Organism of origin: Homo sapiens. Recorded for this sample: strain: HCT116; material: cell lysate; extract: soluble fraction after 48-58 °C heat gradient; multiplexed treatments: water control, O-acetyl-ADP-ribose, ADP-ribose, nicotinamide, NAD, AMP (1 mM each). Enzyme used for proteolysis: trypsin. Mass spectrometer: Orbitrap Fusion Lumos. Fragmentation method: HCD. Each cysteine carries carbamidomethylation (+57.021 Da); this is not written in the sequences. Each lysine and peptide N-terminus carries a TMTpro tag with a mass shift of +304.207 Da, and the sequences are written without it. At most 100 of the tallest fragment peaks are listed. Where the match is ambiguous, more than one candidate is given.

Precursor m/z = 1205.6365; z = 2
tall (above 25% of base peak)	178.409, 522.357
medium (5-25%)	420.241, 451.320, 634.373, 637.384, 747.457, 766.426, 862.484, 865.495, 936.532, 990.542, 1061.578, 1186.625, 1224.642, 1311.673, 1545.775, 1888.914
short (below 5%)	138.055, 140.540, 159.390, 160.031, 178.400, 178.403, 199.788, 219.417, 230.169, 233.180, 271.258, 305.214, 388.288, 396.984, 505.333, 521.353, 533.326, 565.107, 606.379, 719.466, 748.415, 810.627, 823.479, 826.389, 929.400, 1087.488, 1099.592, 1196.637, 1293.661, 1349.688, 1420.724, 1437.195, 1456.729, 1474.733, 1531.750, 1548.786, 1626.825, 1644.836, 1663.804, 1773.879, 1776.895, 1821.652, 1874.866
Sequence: DLTLDQAYSYAVEN(deam)AK
Estimated probability: 99%
Alternative assignments: none close
Modified residues: deamidation on N14 | Chemical formula: C95[13C]14H170N20[15N]4O36 | Calculated mass: 2409.2561 Da | Precursor mass error: +1.0 ppm | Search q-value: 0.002 | From protein: Tryptophan--tRNA ligase, cytoplasmic (WARS1, P23381) | Residues: 205-220 | Observed mass: 2409.258 Da
Marked peaks: y1 451.320, y2 522.357, y3 637.384, y4 766.426, y5 865.495, y6 936.532, y7 1099.592, y8 1186.625, y9 1349.688, y10 1420.724, y11 1548.786, y12 1663.804, y13 1776.895, b1 420.241, b2 533.326, b3 634.373, b4 747.457, b5 862.484, b6 990.542, b7 1061.578, b8 1224.642, b9 1311.673, b10 1474.733, b11 1545.775, b12 1644.836, b13 1773.879, b14 1888.914, y4-H2O 748.415, y11-NH3 1531.750, b9-H2O 1293.661, b10-H2O 1456.729, b12-H2O 1626.825, a2 505.333, a3 606.379, a4 719.466, parent-H2O^2 1196.637, tag ion 305.214